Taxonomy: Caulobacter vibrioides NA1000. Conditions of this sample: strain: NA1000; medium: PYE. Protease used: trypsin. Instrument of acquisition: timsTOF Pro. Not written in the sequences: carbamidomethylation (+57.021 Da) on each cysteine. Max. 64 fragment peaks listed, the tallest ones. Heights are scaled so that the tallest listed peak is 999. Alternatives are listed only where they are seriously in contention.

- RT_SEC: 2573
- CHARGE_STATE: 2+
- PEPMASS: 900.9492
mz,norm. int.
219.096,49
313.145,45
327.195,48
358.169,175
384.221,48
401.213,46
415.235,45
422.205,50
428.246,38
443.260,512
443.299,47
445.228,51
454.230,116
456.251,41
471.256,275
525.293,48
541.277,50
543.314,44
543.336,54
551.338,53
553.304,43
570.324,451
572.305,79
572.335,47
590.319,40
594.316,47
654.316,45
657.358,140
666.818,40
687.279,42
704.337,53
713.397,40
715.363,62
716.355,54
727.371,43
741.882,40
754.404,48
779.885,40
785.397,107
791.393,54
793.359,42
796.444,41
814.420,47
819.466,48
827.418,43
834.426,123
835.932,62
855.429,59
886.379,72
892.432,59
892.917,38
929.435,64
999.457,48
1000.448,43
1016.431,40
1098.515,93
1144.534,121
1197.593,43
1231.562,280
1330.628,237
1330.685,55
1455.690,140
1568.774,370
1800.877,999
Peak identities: 590.319 y5, 727.371 y6, 814.420 y7, 929.435 y8, 1144.534 y11, 1231.562 y12, 1330.628 y13, 358.169 b4, 471.256 b5, 570.324 b6, 657.358 b7, 1455.690 b15, 1568.774 b16, 834.426 b17(2+), 572.305 y5-H2O, 454.230 b5-NH3, 553.304 b6-NH3, 855.429 b10-NH3, 654.316 b14-NH3(2+), 443.260 a5, 892.432 prec-NH3(2+), 1800.877 prec, 384.221 GVNI internal
Peptide call: SGVNIVSGGTDSHLMLVD (90%)
Mods: none | Precursor mass error: +6.4 ppm | Share of listed intensity explained: 69% | Bonds covered: 11 of 17 | Organism: Caulobacter vibrioides | Measured neutral mass: 1799.884 Da | Peptide ends: one end was not made by the enzyme